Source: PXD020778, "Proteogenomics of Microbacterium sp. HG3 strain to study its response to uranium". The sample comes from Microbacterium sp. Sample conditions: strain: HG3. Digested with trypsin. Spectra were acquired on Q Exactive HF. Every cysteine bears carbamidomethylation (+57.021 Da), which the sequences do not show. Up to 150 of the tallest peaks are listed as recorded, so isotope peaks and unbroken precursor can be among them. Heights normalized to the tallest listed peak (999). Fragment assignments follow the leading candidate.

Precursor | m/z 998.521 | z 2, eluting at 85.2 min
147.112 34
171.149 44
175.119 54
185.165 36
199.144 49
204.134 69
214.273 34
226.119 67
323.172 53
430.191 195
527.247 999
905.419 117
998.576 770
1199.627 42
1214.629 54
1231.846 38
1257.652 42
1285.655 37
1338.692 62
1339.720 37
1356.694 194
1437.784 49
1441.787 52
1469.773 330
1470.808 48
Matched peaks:
y4	430.191
y5 +P	527.247
b8	905.419
b11 +PIV	1214.629
b12 +A	1285.655
b13 +A	1356.694
b14 +L	1469.773
b13-18	1338.692
a14	1441.787
int(PQ)	226.119
int(PPQ)	323.172
Call: VGVYSFDHPIVAALPPQGE (confidence 90%)
Calculated mass: 1995.0102 Da
Explained intensity: 62%
Bond coverage: 6 of 18
Residues whose order the peaks leave open: V1-H8, P9-V11, P16-E19